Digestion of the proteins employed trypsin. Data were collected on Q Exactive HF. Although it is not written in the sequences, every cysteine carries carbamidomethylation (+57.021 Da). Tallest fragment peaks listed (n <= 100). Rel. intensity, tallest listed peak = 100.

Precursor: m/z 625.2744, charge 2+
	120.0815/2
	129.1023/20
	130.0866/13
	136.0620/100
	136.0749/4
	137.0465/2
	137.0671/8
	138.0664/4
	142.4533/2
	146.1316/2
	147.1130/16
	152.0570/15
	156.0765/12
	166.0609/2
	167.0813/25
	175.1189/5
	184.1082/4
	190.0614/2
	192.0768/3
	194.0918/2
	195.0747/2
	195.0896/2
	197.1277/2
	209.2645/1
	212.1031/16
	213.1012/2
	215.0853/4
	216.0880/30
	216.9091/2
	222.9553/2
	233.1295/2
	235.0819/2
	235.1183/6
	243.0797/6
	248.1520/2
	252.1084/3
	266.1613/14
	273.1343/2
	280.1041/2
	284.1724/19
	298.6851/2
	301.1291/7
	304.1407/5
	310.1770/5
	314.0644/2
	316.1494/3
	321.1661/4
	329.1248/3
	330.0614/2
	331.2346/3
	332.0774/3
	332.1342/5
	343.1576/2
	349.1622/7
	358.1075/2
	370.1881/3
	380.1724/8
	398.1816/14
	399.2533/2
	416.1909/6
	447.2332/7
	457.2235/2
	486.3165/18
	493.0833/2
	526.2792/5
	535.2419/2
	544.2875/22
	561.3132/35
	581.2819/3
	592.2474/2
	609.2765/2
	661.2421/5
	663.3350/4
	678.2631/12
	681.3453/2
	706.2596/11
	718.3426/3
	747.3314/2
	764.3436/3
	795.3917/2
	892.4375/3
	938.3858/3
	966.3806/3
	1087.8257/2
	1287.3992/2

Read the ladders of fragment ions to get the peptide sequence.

The precursor ion (m/z 625.2744, charge 2+) has a neutral mass of 1248.534 Da.

We read the y series from the C-terminus, starting from water plus a proton (19.018):
y1 147.1130: +128.0952 = K
y2 284.1724: +137.0594 = H
y3 447.2332: +163.0608 = Y
y4 544.2875: +97.0543 = P
y5 681.3453: +137.0578 = H
y6 795.3917: +114.0464 = N
y7 892.4375: +97.0458 = P
From the last y ion up to MH+: 357.10 = residues not identified by this step

With a proton (1.007) as the starting point, the b ladder from the N-terminus reads:
b ion 243.0797: +242.0724 = residues not identified by this step
b ion 358.1075: +115.0278 = D
b ion 706.2596: +348.1521 = residues not identified by this step
b ion 966.3806: +260.1210 = a gap that fits L/I + M(+15.99), or P + Y (order open)
What is left from the last b ion to MH+ less water: 265.15 = a gap that fits H + K (order open)

Sequence with mass gaps: (242.0724 Da)DPNHPYHK.

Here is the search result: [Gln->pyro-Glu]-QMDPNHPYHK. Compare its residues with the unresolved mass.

[Gln->pyro-Glu]-QM weighs 242.073, for the gap of 242.0724.
Calculated mass 1248.535 Da; observed 1248.534 Da.

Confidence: secure, 99%
Assigned peaks:
147.11 y1
284.17 y2
447.23 y3
544.29 y4
681.35 y5
795.39 y6
892.44 y7
243.08 b2
358.11 b3
706.26 b6
966.38 b8
129.10 y1-H2O
130.09 y1-NH3
266.16 y2-H2O
526.28 y4-H2O
215.09 a2
678.26 a6
938.39 a8
136.07 imm(Y)